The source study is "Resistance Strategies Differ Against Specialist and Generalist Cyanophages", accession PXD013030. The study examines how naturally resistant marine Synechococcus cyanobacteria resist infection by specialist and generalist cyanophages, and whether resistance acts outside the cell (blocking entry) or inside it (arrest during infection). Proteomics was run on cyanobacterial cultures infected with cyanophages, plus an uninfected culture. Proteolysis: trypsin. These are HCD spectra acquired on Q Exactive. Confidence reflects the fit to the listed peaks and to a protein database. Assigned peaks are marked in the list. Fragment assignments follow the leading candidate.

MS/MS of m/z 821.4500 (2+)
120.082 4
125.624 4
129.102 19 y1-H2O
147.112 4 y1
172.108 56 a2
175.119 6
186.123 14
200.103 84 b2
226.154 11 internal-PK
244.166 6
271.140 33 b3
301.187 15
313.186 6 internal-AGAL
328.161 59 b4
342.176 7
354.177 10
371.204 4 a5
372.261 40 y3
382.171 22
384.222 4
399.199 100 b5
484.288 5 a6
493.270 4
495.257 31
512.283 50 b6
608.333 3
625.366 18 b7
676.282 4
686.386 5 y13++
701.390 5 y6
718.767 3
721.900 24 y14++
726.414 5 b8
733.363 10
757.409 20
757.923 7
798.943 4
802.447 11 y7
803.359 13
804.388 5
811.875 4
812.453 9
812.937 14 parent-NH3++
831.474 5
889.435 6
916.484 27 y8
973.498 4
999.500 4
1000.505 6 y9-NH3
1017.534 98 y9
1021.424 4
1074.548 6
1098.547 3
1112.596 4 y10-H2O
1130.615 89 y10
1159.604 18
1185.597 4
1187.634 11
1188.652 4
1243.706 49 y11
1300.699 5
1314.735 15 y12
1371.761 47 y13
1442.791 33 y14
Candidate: (cam)-AAAGALITNTNSQPKK, probability 70%; none of these, probability 30%
Observed mass: 1640.885 Da